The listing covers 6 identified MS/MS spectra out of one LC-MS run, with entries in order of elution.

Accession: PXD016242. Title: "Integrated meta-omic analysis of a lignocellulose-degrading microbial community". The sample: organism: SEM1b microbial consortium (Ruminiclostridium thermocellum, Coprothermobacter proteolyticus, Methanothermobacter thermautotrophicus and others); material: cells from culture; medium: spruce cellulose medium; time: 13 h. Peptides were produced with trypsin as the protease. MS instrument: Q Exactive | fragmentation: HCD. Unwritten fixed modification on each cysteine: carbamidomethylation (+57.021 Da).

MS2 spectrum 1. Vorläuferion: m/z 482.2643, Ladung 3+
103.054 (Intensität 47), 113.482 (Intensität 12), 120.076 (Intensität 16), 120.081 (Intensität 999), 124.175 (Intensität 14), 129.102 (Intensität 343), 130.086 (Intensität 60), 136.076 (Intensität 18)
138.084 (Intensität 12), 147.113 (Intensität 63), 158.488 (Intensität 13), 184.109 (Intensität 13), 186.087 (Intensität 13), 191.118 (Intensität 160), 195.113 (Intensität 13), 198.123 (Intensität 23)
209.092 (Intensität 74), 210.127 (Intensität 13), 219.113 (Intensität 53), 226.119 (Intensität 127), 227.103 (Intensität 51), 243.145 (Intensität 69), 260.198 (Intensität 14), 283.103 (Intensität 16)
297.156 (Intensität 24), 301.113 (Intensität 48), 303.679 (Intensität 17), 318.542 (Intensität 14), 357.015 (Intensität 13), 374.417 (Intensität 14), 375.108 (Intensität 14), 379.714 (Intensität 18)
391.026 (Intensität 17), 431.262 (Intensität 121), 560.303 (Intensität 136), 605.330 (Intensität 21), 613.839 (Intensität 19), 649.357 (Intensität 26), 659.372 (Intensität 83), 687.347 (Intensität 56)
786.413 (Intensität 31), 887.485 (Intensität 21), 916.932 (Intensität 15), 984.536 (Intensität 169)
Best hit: FANKPEVVEGNIK
Chance of being right: 0.99
Share of listed intensity explained: 85%
Neutral mass: 1443.771 Da
Matched peaks:
120.081	imm(F)
129.102	y1-H2O
130.086	y1-NH3
147.113	y1
186.087	internal AN
191.118	a2
209.092	internal PE-H2O
219.113	b2
227.103	internal PE
243.145	internal NK
260.198	y2
283.103	internal EGN-H2O
301.113	internal EGN
431.262	y4
560.303	y5
605.330	y11-NH3++
613.839	y11++
649.357	y12++
659.372	y6
687.347	b6
786.413	b7
887.485	y8
984.536	y9

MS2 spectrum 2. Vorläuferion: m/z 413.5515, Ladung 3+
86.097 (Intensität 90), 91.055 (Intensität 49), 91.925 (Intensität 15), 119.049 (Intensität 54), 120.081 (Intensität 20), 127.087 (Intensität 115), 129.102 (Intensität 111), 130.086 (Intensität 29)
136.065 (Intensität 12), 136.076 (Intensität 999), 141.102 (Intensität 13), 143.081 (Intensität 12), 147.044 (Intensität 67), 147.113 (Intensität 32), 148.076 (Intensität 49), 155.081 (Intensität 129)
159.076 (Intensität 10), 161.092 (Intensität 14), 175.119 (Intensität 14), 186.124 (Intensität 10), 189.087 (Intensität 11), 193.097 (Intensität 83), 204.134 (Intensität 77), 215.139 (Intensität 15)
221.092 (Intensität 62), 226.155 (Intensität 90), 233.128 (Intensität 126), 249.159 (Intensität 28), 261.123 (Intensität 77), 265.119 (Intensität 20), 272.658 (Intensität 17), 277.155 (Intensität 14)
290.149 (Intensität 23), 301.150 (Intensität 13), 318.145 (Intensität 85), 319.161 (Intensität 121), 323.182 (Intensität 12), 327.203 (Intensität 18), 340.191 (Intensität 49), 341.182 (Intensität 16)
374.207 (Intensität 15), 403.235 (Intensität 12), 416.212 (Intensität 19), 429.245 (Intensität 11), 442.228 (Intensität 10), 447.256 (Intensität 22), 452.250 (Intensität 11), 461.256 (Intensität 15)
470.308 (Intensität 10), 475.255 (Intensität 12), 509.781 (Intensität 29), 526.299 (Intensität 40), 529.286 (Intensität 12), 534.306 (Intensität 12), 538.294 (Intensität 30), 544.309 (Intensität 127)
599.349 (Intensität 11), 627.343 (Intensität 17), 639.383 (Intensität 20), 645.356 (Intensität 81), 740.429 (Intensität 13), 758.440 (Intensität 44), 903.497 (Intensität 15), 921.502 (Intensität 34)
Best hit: YGPYLTPKDGK
Chance of being right: 0.99
Share of listed intensity explained: 87%
Neutral mass: 1237.633 Da
Matched peaks:
86.097	imm(L/I)
127.087	internal GP-CO
129.102	y1-H2O
130.086	y1-NH3
136.076	imm(Y)
147.113	y1
155.081	internal GP
186.124	y2-H2O
193.097	a2
204.134	y2
215.139	internal LT
221.092	b2
226.155	internal PK
233.128	internal PY-CO
249.159	internal YL-CO
261.123	internal PY
272.658	y5++
277.155	internal YL
290.149	a3
301.150	y3-H2O
318.145	b3
319.161	y3
323.182	y6++
327.203	internal TPK
340.191	y9+++
341.182	internal PKD
374.207	internal PYL
429.245	y4-H2O
442.228	internal TPKD
447.256	y4
452.250	y8-H2O++
461.256	y8++
475.255	internal PYLT
509.781	y9++
526.299	y5-H2O
529.286	y10-H2O++
538.294	y10++
544.309	y5
627.343	y6-H2O
645.356	y6
740.429	y7-H2O
758.440	y7
903.497	y8-H2O
921.502	y8

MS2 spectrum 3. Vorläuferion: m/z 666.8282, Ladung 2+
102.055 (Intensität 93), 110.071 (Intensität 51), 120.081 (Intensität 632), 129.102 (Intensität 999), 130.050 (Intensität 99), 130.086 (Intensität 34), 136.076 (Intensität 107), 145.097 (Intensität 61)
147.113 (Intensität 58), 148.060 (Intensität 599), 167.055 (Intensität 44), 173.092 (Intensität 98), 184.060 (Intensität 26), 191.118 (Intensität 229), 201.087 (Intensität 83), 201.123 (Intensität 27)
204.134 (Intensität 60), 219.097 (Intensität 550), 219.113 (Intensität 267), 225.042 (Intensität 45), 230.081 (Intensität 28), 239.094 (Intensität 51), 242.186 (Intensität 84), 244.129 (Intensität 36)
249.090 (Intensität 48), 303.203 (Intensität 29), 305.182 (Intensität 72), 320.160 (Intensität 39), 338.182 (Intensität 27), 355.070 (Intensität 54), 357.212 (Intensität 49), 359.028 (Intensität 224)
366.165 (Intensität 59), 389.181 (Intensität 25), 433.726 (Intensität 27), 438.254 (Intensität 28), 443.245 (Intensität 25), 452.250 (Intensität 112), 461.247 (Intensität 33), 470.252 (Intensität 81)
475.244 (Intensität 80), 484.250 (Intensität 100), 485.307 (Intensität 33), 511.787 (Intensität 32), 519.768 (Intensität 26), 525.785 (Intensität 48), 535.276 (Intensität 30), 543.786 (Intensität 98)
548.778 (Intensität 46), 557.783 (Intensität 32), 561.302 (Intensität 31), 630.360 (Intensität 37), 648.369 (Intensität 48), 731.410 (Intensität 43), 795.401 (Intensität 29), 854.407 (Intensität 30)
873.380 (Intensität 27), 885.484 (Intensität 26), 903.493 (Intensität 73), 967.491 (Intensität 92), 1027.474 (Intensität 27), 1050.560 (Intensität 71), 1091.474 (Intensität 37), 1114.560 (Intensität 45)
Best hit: LKDKYM[Oxidation]TAFAE
Chance of being right: 0.98
Share of listed intensity explained: 61%
Neutral mass: 1331.642 Da
Matched peaks:
102.055	imm(E)
120.081	imm(F)
130.050	y1-H2O
136.076	imm(Y)
145.097	internal TA-CO
148.060	y1
173.092	internal TA
191.118	internal AF-CO
201.087	y2-H2O
219.097	y2
219.113	internal AF
242.186	b2
244.129	internal KD
249.090	internal M[Oxidation]T
320.160	internal TAF
357.212	b3
366.165	y3
475.244	b8-H2O++
484.250	b8++
485.307	b4
548.778	b9-H2O++
557.783	b9++
630.360	b5-H2O
648.369	b5
731.410	b6-CH4SO
795.401	b6
903.493	b8-CH4SO
967.491	b8
1027.474	y9-CH4SO
1050.560	b9-CH4SO
1091.474	y9
1114.560	b9

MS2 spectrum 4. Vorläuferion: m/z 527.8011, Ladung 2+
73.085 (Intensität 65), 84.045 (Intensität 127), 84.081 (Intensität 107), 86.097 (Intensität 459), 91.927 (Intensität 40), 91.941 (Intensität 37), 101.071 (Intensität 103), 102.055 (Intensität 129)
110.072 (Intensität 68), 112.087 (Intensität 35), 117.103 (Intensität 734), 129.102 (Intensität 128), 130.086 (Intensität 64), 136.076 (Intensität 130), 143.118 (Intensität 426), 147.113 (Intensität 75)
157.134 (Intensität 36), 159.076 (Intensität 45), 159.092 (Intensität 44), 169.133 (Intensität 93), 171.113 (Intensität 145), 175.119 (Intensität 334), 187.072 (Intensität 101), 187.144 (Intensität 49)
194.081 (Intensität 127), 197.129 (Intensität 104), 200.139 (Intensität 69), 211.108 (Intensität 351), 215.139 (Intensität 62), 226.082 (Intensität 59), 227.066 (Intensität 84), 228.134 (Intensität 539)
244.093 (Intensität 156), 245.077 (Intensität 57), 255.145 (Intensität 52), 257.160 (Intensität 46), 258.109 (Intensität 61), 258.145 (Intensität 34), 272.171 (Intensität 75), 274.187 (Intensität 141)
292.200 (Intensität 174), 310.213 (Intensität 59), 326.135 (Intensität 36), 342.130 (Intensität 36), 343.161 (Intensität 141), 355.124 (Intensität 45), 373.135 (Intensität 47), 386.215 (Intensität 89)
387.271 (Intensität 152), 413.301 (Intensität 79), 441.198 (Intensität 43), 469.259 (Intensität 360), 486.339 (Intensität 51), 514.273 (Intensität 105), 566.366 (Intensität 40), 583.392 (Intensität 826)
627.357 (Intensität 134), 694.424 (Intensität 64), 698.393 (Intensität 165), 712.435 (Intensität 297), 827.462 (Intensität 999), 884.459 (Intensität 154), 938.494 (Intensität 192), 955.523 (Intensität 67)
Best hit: VQDEPVIVR
Chance of being right: 0.99
Share of listed intensity explained: 65%
Neutral mass: 1053.588 Da
Matched peaks:
84.045	imm(E-H2O)
86.097	imm(L/I)
101.071	imm(Q)
102.055	imm(E)
112.087	imm(R-NH3)
169.133	internal PV-CO
175.119	y1
197.129	internal PV
200.139	a2
211.108	b2-NH3
227.066	internal DE-H2O
228.134	b2
244.093	internal QD
245.077	internal DE
257.160	y2-NH3
274.187	y2
292.200	y5++
310.213	internal PVI
326.135	b3-NH3
342.130	internal DEP
343.161	b3
355.124	internal QDE-H2O
373.135	internal QDE
387.271	y3
441.198	internal DEPV
469.259	y8-H2O++
486.339	y4
566.366	y5-NH3
583.392	y5
694.424	y6-H2O
712.435	y6
827.462	y7
938.494	y8-NH3
955.523	y8
Looks chimeric with: GLGEALQNPR/2 at m/z 527.79, with b2 171.113, y2 272.171, y3 386.215, y4 514.273, y5 627.357, y6 698.393, y8 884.459

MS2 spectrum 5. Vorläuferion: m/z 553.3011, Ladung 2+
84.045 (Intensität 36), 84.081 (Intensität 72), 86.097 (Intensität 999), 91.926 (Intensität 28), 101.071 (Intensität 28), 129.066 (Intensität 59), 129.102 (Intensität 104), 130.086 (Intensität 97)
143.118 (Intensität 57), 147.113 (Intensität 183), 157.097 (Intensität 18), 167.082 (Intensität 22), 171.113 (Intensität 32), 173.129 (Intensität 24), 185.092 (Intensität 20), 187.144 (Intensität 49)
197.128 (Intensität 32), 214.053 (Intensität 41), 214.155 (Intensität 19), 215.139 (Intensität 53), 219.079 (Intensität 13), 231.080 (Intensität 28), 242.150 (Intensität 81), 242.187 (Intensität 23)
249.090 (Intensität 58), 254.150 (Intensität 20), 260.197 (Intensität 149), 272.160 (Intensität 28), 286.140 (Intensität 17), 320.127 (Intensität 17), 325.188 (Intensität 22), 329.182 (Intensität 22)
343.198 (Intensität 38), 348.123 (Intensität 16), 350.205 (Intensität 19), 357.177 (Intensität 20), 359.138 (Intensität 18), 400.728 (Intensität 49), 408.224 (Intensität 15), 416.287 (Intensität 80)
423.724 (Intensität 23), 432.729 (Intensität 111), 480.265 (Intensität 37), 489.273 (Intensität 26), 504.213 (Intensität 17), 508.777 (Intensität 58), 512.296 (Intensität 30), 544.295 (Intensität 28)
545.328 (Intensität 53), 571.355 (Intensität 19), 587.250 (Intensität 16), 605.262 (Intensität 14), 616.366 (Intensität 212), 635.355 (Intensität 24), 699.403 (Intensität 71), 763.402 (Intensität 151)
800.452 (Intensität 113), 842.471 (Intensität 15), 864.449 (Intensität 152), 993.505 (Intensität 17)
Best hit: AGLTM[Oxidation]AEGVLK
Chance of being right: 0.99
Share of listed intensity explained: 91%
Neutral mass: 1104.588 Da
Matched peaks:
84.045	imm(E-H2O)
84.081	imm(K-NH3)
86.097	imm(L/I)
101.071	a2
129.066	b2
129.102	y1-H2O
130.086	y1-NH3
143.118	internal GL-CO
147.113	y1
157.097	internal GV
171.113	internal GL
187.144	internal LT-CO
197.128	internal LT-H2O
214.155	a3
215.139	internal LT
219.079	internal M[Oxidation]A
231.080	internal TM[Oxidation]-H2O
242.150	b3
242.187	y2-H2O
249.090	internal TM[Oxidation]
254.150	internal GLT-H2O
260.197	y2
272.160	internal GLT
286.140	internal EGV
320.127	internal TM[Oxidation]A
325.188	b4-H2O
343.198	b4
348.123	internal M[Oxidation]AE
357.177	internal AEGV
400.728	y8-CH4SO++
416.287	y4
423.724	y8-H2O++
432.729	y8++
480.265	y9-H2O++
489.273	y9++
508.777	y10-H2O++
544.295	parent-H2O++
545.328	y5
616.366	y6
699.403	y7-CH4SO
763.402	y7
800.452	y8-CH4SO
864.449	y8

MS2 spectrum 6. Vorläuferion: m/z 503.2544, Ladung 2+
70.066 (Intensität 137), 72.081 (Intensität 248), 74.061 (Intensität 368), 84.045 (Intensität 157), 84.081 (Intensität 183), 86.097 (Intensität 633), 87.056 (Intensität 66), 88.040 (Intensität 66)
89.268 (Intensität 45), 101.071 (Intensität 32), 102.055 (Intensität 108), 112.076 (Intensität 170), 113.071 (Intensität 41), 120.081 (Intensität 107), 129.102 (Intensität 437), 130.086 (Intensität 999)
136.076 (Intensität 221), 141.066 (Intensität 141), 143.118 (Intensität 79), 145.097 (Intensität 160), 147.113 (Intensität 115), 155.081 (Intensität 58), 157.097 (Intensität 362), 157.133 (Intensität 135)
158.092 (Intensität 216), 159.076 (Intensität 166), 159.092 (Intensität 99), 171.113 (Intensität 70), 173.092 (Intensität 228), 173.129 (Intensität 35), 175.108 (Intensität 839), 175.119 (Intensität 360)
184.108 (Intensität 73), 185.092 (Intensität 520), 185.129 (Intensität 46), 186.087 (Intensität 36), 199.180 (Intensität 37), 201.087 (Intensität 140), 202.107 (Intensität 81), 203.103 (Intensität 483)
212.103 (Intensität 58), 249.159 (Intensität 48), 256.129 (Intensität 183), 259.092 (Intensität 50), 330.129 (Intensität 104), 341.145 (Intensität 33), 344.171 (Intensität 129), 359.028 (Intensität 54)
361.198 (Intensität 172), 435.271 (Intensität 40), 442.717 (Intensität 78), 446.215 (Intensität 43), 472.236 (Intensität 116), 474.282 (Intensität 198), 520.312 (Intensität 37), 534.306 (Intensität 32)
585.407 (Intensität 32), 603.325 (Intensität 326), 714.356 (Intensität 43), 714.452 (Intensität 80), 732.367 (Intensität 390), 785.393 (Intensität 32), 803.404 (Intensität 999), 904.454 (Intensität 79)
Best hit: TTAEEIWR
Chance of being right: 0.99
Share of listed intensity explained: 60%
Neutral mass: 1004.494 Da
Matched peaks:
74.061	a1
84.045	imm(E-H2O)
86.097	imm(L/I)
102.055	imm(E)
145.097	internal TA-CO
155.081	internal TA-H2O
158.092	y1-NH3
159.092	imm(W)
173.092	internal TA
175.108	a2
175.119	y1
185.092	b2-H2O
201.087	internal AE
203.103	b2
256.129	b3-H2O
259.092	internal EE
330.129	internal AEE
344.171	y2-NH3
361.198	y2
474.282	y3
603.325	y4
714.356	y5-H2O
732.367	y5
785.393	y6-H2O
803.404	y6
904.454	y7